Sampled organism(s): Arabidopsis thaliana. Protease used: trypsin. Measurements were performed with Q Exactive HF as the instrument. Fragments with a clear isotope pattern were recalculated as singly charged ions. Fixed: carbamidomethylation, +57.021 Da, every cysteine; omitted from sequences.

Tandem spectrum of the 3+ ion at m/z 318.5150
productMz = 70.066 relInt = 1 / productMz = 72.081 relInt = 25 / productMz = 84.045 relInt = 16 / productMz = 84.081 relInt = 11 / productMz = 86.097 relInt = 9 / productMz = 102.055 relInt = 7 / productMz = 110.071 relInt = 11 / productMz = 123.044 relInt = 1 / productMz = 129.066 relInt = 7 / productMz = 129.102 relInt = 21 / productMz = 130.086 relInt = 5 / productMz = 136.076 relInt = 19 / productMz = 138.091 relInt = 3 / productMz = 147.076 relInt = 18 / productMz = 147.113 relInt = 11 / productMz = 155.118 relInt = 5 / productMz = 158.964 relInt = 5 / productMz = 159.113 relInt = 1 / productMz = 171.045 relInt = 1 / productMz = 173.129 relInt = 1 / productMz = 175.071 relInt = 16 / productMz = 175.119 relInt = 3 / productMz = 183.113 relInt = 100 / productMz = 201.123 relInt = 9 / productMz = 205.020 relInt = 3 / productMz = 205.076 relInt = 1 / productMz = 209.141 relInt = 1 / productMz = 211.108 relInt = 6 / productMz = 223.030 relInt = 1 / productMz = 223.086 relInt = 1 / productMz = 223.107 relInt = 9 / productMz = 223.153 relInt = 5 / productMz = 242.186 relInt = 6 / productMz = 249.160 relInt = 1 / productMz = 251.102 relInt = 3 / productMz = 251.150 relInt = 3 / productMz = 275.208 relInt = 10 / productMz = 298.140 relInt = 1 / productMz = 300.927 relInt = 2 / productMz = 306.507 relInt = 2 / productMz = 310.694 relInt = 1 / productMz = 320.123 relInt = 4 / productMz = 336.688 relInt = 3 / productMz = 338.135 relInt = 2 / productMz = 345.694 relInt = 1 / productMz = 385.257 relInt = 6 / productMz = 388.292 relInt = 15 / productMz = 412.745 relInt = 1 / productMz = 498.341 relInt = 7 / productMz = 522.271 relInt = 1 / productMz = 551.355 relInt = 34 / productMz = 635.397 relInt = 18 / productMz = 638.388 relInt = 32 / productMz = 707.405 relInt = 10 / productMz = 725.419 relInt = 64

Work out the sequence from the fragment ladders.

The neutral mass calculated from the precursor m/z 318.5150 and charge 3+ is 952.523 Da.

Series: y; read from: C-terminus; start: water plus a proton (19.018):
y1 147.113: +128.095 = K
y2 275.208: +128.095 = K
y3 388.292: +113.084 = L/I
y4 551.355: +163.063 = Y
y5 638.388: +87.033 = S
y6 725.419: +87.031 = S
Taking the last y ion from MH+ leaves 228.11 = possibly D + L/I, or E + V, or M + P

That gives <228.11>SSYLKK; these steps do not settle the rest. L = Leu or Ile.

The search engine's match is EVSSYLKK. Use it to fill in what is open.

Gap 228.11 -> EV (228.111)
The peptide's calculated mass is 952.523 Da.

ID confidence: 99%
Peak assignments: 72.081 imm V; 84.045 imm E-H2O; 84.081 imm K-NH3; 86.097 imm L/I; 102.055 a1; 129.102 y1-H2O; 130.086 y1-NH3; 136.076 imm Y; 147.076 int(SS-CO); 147.113 y1; 175.071 int(SS); 201.123 a2; 211.108 b2-H2O; 223.107 int(SY-CO); 242.186 int(LK); 251.102 int(SY); 275.208 y2; 298.140 b3-H2O; 310.694 y5-H2O++; 320.123 int(SSY-H2O); 338.135 int(SSY); 388.292 y3; 412.745 y7++; 551.355 y4; 638.388 y5; 707.405 y6-H2O; 725.419 y6